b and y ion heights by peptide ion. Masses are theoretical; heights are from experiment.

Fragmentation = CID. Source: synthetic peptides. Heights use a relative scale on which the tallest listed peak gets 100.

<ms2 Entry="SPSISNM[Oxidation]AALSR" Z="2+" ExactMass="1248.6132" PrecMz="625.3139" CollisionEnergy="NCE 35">
<mz>175.119 185.092 262.151 272.124 332.676 375.235 385.208 389.697 433.213 446.272 472.240 489.755 517.309 533.271 581.798 586.283 664.345 733.319 778.388 804.356 865.420 875.393 978.504 988.477 1065.536 1075.509 1162.589</mz>
<relInt>1 3 11 5 1 17 7 1 7 12 5 4 15 13 20 3 9 3 22 3 100 6 15 7 15 2 1</relInt>
<ann>"y1" "b2" "y2" "b3" "y6++" "y3" "b4" "y7++" "y8++" "y4" "b5" "y9++" "y5" "y10++" "y11++" "b6" "y6" "b7" "y7" "b8" "y8" "b9" "y9" "b10" "y10" "b11" "y11"</ann>
</ms2>

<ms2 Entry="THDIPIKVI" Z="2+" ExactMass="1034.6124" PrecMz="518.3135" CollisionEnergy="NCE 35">
<mz>231.170 234.116 239.114 285.205 339.184 354.141 359.265 403.232 452.766 467.225 472.349 564.278 569.402 677.362 682.486 797.513 805.457 904.525</mz>
<relInt>24 1 48 1 22 33 15 8 100 97 6 2 81 38 28 71 50 7</relInt>
<ann>"y2" "b4++" "b2" "y5++" "b6++" "b3" "y3" "b7++" "b8++" "b4" "y4" "b5" "y5" "b6" "y6" "y7" "b7" "b8"</ann>
</ms2>

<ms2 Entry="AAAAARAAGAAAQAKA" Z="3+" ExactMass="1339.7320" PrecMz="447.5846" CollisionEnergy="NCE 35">
<mz>143.081 145.097 209.126 214.119 218.150 244.645 256.651 280.164 285.156 289.187 292.169 315.682 327.688 344.193 356.193 356.198 379.711 391.717 415.230 417.246 427.236 488.283 493.281 512.294 526.783 528.799 559.320 562.302 564.318 583.331 599.836 626.349 630.357 635.355 654.368 687.378 711.390 758.416 782.427 829.453 853.464 1052.560</mz>
<relInt>5 1 1 4 1 2 1 4 8 3 1 1 6 3 39 39 4 26 4 8 21 12 5 100 5 18 8 5 24 4 51 25 2 3 4 7 3 1 18 1 1 1</relInt>
<ann>"b2" "y3++" "y4++" "b3" "y2" "y5++" "b6++" "y6++" "b4" "y3" "b7++" "y7++" "b8++" "y8++" "b5" "b9++" "y9++" "b10++" "y10++" "y4" "b11++" "y5" "y11++" "b6" "b13++" "y12++" "y6" "b14++" "y13++" "b7" "y14++" "b15++" "y7" "y15++" "b8" "y8" "b9" "y9" "b10" "y10" "b11" "b13"</ann>
</ms2>